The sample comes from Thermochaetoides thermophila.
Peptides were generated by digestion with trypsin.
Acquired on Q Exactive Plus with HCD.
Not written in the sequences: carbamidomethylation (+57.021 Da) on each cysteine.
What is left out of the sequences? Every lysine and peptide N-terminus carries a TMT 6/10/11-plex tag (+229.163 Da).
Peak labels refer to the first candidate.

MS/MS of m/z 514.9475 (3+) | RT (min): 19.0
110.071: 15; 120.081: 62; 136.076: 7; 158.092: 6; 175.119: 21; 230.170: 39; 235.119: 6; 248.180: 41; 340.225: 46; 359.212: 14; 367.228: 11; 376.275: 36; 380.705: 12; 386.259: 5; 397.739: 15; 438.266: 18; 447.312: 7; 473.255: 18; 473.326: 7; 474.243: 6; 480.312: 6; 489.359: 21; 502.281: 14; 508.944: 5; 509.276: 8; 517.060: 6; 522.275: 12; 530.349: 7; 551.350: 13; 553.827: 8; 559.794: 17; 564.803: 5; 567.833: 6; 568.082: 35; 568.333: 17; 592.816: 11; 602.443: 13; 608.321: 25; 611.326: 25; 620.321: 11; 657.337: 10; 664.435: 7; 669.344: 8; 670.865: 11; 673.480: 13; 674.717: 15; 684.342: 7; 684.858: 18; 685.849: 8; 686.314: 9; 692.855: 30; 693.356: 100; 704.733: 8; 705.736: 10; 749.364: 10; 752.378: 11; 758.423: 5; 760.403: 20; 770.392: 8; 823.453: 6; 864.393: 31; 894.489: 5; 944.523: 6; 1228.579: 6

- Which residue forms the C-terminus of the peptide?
  R, arginine.

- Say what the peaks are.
  175.119 [y1 +R], 340.225 [y3++ +KF], 397.739 [y4++ +D], 592.816 [y7++ +NFE], 359.212 [b1 +E], 473.255 [b2 +N], 620.321 [b3 +F], 749.364 [b4 +E], 864.393 [b5 +D], 611.326 [b6++ +K], 684.858 [b7++ +F], 158.092 [y1-NH3], 508.944 [precursor-H2O+++], 509.276 [precursor-NH3+++], 120.081 [immonium F], 230.170 [whole tag]

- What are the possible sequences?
  ENFEDKFR (confident, 99%)

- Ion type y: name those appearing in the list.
  y1, y3, y4 and y7.

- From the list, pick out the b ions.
  b1, b2, b3, b4, b5, b6 and b7.

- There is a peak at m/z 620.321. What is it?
  m/z: 620.321 | Ion: b3 | Description: the first 3 residues (ENF), charge 1+

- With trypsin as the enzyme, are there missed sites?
  n = 1; after K6.